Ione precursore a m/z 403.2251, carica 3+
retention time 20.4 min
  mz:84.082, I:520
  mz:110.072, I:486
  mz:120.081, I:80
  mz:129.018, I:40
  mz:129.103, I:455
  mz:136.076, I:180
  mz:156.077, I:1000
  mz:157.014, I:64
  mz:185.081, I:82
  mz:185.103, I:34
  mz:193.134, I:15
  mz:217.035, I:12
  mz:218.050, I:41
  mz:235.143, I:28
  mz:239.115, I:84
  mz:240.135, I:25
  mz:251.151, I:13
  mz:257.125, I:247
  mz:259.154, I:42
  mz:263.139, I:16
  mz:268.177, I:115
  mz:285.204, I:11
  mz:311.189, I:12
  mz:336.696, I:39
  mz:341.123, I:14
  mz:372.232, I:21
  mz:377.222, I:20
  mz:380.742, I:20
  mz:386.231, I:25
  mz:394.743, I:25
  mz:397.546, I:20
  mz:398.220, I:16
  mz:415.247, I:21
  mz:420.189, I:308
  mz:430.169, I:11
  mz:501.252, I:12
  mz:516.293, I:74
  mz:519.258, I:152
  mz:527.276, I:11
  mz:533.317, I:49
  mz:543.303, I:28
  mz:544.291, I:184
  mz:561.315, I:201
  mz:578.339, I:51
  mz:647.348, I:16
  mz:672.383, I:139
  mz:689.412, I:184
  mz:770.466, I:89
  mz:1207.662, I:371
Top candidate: KRFEKVYTH
Estimated probability: 99%
Modifications: none | Molecular formula: C56H86N16O14 | Mass error: +2.1 ppm | Explained intensity: 81% | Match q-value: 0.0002 | From protein: KIF-binding protein (KIFBP, Q96EK5) | Position in protein: 201-209 | Species: Homo sapiens
Peak assignments: [(156.077, "y1"), (84.082, "Imm-K-NH3"), (110.072, "Imm-H"), (1207.662, "precursor"), (420.189, "y3"), (257.125, "y2"), (561.315, "b4"), (544.291, "b4-NH3"), (689.412, "b5"), (136.076, "Imm-Y"), (519.258, "y4"), (672.383, "b5-NH3"), (268.177, "b2-NH3"), (770.466, "b6-H2O"), (239.115, "y2-H2O"), (120.081, "Imm-F"), (533.317, "a4"), (336.696, "b5-NH3 2+"), (235.143, "int. VY-CO"), (543.303, "b4-H2O"), (386.231, "b6-NH3 2+"), (394.743, "b6 2+"), (415.247, "b3-NH3"), (397.546, "precursor-NH3 3+"), (647.348, "y5"), (263.139, "int. VY"), (285.204, "b2")]

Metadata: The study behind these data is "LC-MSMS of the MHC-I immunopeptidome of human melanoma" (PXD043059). The sample comes from Homo sapiens. Experimental condition: extract: MHC class I immunoprecipitated peptides. The peptides were not produced by a protease digestion step. Acquisition instrument: orbitrap.